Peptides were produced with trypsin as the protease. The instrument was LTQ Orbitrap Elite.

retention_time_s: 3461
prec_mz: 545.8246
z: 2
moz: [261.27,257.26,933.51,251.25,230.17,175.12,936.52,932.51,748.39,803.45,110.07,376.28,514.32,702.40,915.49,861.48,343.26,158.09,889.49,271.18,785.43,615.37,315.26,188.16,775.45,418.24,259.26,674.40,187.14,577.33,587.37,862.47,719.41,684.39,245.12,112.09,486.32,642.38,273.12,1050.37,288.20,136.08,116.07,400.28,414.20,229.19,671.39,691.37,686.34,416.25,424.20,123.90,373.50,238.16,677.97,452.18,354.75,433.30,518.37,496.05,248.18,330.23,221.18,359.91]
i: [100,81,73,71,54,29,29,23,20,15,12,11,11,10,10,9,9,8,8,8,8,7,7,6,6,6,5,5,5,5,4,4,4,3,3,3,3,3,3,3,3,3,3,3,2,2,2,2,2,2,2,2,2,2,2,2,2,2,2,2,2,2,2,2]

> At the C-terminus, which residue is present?
Arginine [R].

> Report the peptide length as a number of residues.
The peptide is 8 residues long.

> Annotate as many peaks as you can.
112.09 is imm. R-NH3, 158.09 is y1-NH3, 175.12 is y1, 230.17 is tag ion, 271.18 is y2-NH3, 273.12 is GNT internal, 288.20 is y2, 315.26 is a1, 343.26 is b1, 400.28 is b2, 486.32 is a3, 514.32 is b3, 577.33 is y5, 587.37 is a4, 615.37 is b4, 674.40 is a5, 684.39 is b5-H2O, 691.37 is y6, 702.40 is b5, 748.39 is y7, 775.45 is a6, 785.43 is b6-H2O, 803.45 is b6

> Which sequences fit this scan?
[+229.1629]-IGNTSTIR 99%

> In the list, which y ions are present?
y1, y2, y5, y6 and y7.

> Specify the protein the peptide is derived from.
protein-glutamine gamma-glutamyltransferase (AM593_04064, A0A3L5TTZ8), residues 15 to 22.